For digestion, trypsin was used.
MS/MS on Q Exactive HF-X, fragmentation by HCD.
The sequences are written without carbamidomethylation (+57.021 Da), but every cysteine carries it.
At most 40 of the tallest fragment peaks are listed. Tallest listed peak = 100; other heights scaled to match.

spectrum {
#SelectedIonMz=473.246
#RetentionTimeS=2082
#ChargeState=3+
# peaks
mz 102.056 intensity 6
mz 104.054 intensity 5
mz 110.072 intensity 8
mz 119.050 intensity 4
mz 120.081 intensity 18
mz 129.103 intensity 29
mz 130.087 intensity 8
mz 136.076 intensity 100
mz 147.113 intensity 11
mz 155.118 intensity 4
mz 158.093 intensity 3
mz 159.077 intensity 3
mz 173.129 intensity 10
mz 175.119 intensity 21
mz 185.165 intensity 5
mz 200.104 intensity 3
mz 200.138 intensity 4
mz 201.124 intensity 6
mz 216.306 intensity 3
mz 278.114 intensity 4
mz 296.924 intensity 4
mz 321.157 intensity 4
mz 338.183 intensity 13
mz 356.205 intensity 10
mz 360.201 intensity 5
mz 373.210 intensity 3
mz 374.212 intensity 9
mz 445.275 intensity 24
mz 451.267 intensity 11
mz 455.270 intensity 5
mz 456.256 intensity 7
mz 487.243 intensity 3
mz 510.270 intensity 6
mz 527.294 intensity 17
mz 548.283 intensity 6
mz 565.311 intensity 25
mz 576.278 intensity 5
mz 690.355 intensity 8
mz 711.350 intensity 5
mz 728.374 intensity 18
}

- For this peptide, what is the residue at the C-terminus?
  Arginine (R)

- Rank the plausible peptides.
  KQAQAYYNIYR (confident)

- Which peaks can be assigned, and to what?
  136.08 imm Y; 565.31 y4; 175.12 y1; 728.37 y5; 120.08 b2-H2O++; 527.29 b5; 338.18 y2; 451.27 y3; 690.36 b6; 456.26 b4; 510.27 b5-NH3; 548.28 y4-NH3; 711.35 y5-NH3; 321.16 y2-NH3; 278.11 int YN; 200.10 int QA; 158.09 y1-NH3

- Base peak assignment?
  m/z: 136.076 | Ion: imm Y | Description: the immonium ion of tyrosine

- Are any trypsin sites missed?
  1, after K1.

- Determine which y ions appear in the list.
  y1, y2, y3, y4 and y5.